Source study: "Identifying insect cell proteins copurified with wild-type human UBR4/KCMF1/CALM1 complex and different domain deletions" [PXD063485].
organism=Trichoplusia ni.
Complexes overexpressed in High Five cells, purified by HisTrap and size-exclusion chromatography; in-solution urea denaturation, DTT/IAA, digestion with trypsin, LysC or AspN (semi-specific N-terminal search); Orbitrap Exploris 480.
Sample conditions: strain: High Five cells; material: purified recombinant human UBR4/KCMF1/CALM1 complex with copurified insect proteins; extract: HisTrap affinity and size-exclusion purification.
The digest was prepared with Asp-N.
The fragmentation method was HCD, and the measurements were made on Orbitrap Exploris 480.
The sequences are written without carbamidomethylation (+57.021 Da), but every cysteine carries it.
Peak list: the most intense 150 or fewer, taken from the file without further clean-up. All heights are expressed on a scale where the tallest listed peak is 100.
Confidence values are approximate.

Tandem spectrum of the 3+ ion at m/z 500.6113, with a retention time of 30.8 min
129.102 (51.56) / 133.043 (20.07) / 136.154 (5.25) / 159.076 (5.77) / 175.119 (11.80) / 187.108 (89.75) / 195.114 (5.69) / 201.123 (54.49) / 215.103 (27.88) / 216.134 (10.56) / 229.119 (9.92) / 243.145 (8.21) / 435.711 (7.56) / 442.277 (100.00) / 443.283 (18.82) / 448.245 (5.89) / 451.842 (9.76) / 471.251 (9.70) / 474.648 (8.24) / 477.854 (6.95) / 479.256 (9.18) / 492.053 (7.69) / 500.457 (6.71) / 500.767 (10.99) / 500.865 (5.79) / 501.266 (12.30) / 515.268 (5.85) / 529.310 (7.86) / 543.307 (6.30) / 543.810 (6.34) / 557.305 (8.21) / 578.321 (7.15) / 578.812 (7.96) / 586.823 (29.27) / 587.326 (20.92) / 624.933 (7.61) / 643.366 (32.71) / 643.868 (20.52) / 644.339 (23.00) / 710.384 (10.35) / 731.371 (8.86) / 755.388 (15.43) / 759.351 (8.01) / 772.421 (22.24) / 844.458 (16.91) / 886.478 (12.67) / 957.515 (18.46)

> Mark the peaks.
| m/z | ion |
|---|---|
| 175.119 | y1 +R |
| 442.277 | y4 +PAV |
| 557.305 | y5 +D |
| 644.339 | y6 +S |
| 886.478 | y8 +NK |
| 957.515 | y9 +A |
| 479.256 | y9^2 |
| 586.823 | y11^2 +SK |
| 643.366 | y12^2 +I |
| 215.103 | b2 +DV |
| 543.307 | b5 +ISK |
| 710.384 | b7-H2O |
| 187.108 | a2 |
| 201.123 | IS internal |
| 216.134 | SK internal |
| 243.145 | NK internal |
| 443.283 | y4 13C |
| 587.326 | y11^2 13C |
| 643.868 | y12^2 13C |

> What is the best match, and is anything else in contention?
  DVISKANKSDPAVR | confident

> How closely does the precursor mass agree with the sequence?
m/z (calc) = 500.6107; error = +1.1 ppm.